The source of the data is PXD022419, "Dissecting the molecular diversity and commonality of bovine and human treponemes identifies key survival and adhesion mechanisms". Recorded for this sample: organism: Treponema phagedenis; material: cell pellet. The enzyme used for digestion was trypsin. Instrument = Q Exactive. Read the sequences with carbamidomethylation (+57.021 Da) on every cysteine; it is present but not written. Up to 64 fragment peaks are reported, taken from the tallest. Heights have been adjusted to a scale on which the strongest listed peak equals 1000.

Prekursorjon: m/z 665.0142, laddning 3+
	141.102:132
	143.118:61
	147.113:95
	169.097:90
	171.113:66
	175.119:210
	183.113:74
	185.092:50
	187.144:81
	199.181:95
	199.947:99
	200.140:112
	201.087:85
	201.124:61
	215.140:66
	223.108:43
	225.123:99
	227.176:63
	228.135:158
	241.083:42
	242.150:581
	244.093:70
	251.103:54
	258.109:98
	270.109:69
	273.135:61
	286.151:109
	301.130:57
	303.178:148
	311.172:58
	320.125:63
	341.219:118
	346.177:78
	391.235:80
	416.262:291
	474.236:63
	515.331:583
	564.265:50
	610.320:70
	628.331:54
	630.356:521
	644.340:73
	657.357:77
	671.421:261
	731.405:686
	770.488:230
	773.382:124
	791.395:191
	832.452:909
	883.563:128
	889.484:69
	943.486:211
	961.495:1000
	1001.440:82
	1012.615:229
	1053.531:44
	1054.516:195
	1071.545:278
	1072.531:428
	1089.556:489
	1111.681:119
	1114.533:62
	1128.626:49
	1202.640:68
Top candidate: IQVAESYLQETTDVIQR 99%
Intensity explained: 71% | Bond coverage: 13 of 16 | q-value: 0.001 | Protein match: Flagellar filament 33 kDa core protein (P21989) | Residues: 73-89 | Precursor neutral mass: 1992.021 Da | Peptide ends: one end was not made by the enzyme | Order taken from the database: I1-Q2, A4-S6
Fragment ions:
961.495 → y8
832.452 → y7
731.405 → y6
515.331 → y4
242.150 → b2
630.356 → y5
1089.556 → y9
1072.531 → y9-NH3
416.262 → y3
1071.545 → y9-H2O
943.486 → y8-H2O
175.119 → y1
791.395 → b7
228.135 → internal QV
303.178 → y2
773.382 → b7-H2O
341.219 → b3
200.140 → internal QV-CO
286.151 → y2-NH3
225.123 → b2-NH3
258.109 → internal QE
201.087 → internal AE
610.320 → b6-H2O
1202.640 → y10
171.113 → internal VA
143.118 → internal VA-CO
628.331 → b6
251.103 → internal SY
223.108 → internal SY-CO